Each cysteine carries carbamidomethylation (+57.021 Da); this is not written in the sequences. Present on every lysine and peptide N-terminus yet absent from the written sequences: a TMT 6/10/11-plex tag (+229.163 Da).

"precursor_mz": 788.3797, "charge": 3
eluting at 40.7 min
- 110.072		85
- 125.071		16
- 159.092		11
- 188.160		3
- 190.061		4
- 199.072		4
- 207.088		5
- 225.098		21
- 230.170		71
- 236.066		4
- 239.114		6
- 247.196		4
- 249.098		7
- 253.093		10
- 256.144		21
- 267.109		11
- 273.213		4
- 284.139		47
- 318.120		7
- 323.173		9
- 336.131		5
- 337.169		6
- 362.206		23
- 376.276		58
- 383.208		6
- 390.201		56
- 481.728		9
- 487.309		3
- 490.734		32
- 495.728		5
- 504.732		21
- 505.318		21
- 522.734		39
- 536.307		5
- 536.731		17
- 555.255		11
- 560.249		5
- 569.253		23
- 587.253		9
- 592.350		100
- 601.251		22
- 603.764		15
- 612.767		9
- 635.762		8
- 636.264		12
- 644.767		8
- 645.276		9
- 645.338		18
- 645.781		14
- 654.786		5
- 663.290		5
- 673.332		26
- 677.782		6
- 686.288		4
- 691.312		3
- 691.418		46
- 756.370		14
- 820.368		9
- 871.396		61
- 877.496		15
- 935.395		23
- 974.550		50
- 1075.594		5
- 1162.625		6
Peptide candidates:
  CPWM[Oxidation]DHESTPWVSEK (confidence 99%)
Modified residues: oxidation on M4; Bonds covered: 13 of 14; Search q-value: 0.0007; Protein's organism: Mus musculus; Measured neutral mass: 2362.117 Da; Residues the ladder does not order: P2-W3
Matched peaks: 376.276 [y1]; 505.318 [y2]; 592.350 [y3]; 691.418 [y4]; 877.496 [y5]; 974.550 [y6]; 1075.594 [y7]; 1162.625 [y8]; 390.201 [b1]; 673.332 [b3]; 820.368 [b4]; 935.395 [b5]; 536.731 [b6 2+]; 601.251 [b7 2+]; 644.767 [b8 2+]; 487.309 [y2-H2O]; 756.370 [b4-CH4SO]; 871.396 [b5-CH4SO]; 635.762 [b8-H2O 2+]; 686.288 [b9-H2O 2+]; 362.206 [a1]; 645.338 [a3]; 225.098 [DH-CO internal]; 239.114 [HE-CO internal]; 249.098 [HE-H2O internal]; 253.093 [DH internal]; 256.144 [PW-CO internal]; 267.109 [HE internal]; 284.139 [PW internal]; 383.208 [PWV internal]; 110.072 [Imm-H]; 159.092 [Imm-W]; 230.170 [whole tag]; 636.264 [b8-H2O 2+ M+1]

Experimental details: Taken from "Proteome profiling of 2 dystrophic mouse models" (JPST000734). Sample source (organism): Mus musculus. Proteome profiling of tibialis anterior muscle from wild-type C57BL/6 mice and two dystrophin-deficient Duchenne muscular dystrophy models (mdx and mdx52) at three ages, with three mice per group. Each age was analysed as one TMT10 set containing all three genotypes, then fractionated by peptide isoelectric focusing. The protein sample was treated with trypsin for digestion. Acquisition: HCD on Q Exactive.